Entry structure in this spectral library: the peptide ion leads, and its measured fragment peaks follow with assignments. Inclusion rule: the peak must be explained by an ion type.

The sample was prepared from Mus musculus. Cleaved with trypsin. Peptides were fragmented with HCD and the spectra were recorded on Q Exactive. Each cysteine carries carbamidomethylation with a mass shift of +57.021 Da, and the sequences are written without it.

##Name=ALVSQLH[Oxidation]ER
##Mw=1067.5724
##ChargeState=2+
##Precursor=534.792
# m/z Abundance assignment
1 84.045 5 imm(E-H2O)
2 86.097 100 imm(L/I)
3 101.071 7 imm(Q)
4 102.055 3 imm(E)
5 110.071 8 imm(H)
6 157.133 65 a2
7 159.112 6 internal VS-CO
8 175.118 16 y1
9 185.128 65 b2
10 185.164 20 internal LV-CO
11 187.107 10 internal VS
12 213.158 4 internal LV
13 216.097 9 internal SQ
14 284.196 5 b3
15 304.161 3 y2
16 340.676 5 y5-H2O++
17 393.197 4 y6++
18 457.214 14 y3
19 570.298 31 y4
20 681.331 4 y5-NH3
21 698.356 18 y5
22 767.377 4 y6-H2O
23 768.363 4 y6-NH3
24 785.388 83 y6
25 884.455 27 y7
$$$$
Match confidence: high

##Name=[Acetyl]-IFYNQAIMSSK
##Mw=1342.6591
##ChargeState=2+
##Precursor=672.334
# m/z Abundance assignment
1 101.071 3 imm(Q)
2 120.080 18 imm(F)
3 128.107 100 a1
4 129.102 6 y1-H2O
5 130.086 3 y1-NH3
6 136.075 14 imm(Y)
7 147.112 6 y1
8 185.128 2 internal AI
9 200.102 2 internal QA
10 216.133 3 y2-H2O
11 234.144 10 y2
12 243.108 8 internal NQ
13 275.174 73 a2
14 278.112 6 internal YN
15 283.143 5 internal FY-CO
16 285.159 10 b2-H2O
17 303.169 35 b2
18 311.138 2 internal FY
19 313.186 3 internal QAI
20 314.145 12 internal NQA
21 321.176 19 y3
22 406.171 6 internal YNQ
23 427.228 7 internal NQAI
24 434.205 3 y4-H2O
25 452.216 30 y4
26 466.233 3 b3
27 477.208 10 internal YNQA
28 565.300 13 y5
29 580.277 2 b4
30 636.337 16 y6
31 708.335 2 b5
32 746.385 2 y7-H2O
33 747.369 6 y7-NH3
34 764.395 8 y7
35 779.370 4 b6
36 861.412 4 y8-NH3
37 878.437 22 y8
38 1024.475 6 y9-NH3
39 1041.500 37 y9
40 1188.569 9 y10
$$$$
Match confidence: high

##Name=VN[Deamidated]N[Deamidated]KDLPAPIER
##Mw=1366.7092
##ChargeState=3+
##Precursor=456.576
# m/z Abundance assignment
1 141.102 12 internal PA-CO
2 158.092 5 y1-NH3
3 169.096 9 internal PA
4 175.118 42 y1
5 183.149 18 internal LP-CO
6 201.123 3 internal DL-CO
7 211.143 7 internal LP
8 229.117 4 internal DL
9 244.128 5 internal N[Deamidated]K
10 257.652 28 y4++
11 304.161 16 y2
12 340.186 4 internal PIE
13 357.212 4 internal KDL
14 359.155 7 internal N[Deamidated]N[Deamidated]K
15 417.245 27 y3
16 474.182 13 internal N[Deamidated]N[Deamidated]KD
17 497.270 9 y4-NH3
18 514.297 100 y4
19 555.239 5 b5-H2O
20 573.250 6 b5
21 585.335 17 y5
22 658.340 4 a6
23 682.387 38 y6
24 686.333 15 b6
25 795.469 6 y7
26 910.498 6 y8
$$$$
Match confidence: very high

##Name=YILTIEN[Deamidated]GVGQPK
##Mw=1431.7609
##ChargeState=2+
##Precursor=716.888
# m/z Abundance assignment
1 129.102 12 y1-H2O
2 130.086 3 y1-NH3
3 136.075 58 imm(Y)
4 147.112 7 y1
5 186.086 3 internal GQ
6 187.143 11 internal LT-CO
7 197.127 5 internal LT-H2O
8 215.138 14 internal LT
9 226.117 3 internal QP
10 226.154 6 y2-H2O
11 243.133 3 internal IE
12 244.165 29 y2
13 249.159 100 a2
14 272.124 3 internal N[Deamidated]GV
15 277.154 63 b2
16 310.211 12 internal ILT-H2O
17 328.222 3 internal ILT
18 354.212 3 y3-H2O
19 355.196 3 y3-NH3
20 372.225 3 y3
21 390.237 8 b3
22 429.244 11 y4
23 473.274 16 b4-H2O
24 491.285 8 b4
25 528.312 4 y5
26 585.334 27 y6
27 700.360 35 y7
28 811.392 8 y8-H2O
29 829.402 39 y8
30 942.486 21 y9
31 1043.534 30 y10
32 1138.611 3 y11-H2O
33 1156.617 23 y11
$$$$
Match confidence: very high